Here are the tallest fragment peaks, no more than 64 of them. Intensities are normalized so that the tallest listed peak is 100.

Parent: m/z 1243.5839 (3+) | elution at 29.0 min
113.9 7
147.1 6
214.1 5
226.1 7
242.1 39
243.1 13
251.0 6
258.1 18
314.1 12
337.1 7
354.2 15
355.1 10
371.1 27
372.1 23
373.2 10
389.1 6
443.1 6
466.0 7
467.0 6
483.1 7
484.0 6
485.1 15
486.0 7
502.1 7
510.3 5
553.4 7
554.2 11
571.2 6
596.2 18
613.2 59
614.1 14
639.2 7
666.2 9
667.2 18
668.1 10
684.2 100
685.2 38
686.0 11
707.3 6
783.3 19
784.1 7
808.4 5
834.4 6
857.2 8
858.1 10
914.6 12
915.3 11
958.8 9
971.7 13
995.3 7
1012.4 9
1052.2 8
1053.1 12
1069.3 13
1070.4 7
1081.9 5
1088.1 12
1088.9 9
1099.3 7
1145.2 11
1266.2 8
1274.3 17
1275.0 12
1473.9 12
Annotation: 147.1 y(1) | 373.2 y(3) | 510.3 y(4) | 1012.4 y(8) | 707.3 y(11)²⁺ | 971.7 y(16)²⁺ | 1053.1 y(17)²⁺ | 1274.3 y(21)²⁺ | 1473.9 y(25)²⁺ | 113.9 b(1) | 371.1 b(3) | 485.1 b(4) | 613.2 b(5) | 684.2 b(6) | 783.3 b(7) | 1069.3 b(10) | 596.2 b(5)-NH3 | 666.2 b(6)-H2O | 667.2 b(6)-NH3 | 995.3 b(9)-NH3 | 214.1 a(2) | 242.1 b(2) or y(2)-H2O | 614.1 b(5) M+1 | 685.2 b(6) M+1 | 784.1 b(7) M+1 | 1070.4 b(10) M+1
Proposed sequence: [Acetyl]-AQENQAVDNGLPC[Carbamidomethyl]NAYLDTSLREDENMQHILK
ID confidence: 99%
Chemical formula: C155H246N46O57S2; Precursor mass error: +2.5 ppm; Explained intensity: 58%; Backbone bonds with an ion: 15 of 31; Residues the ladder does not order: Q2-E3, D8-G10, P12-A15, L17-L21, R22-D24, E25-Q28

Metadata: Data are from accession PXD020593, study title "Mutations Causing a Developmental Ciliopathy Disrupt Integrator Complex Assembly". The study's record names Drosophila melanogaster and Homo sapiens. Sample conditions: strain: S2. Protease for the digest: trypsin. Analysis was carried out on Orbitrap Fusion. Expect fragment mass errors of up to 0.5 m/z.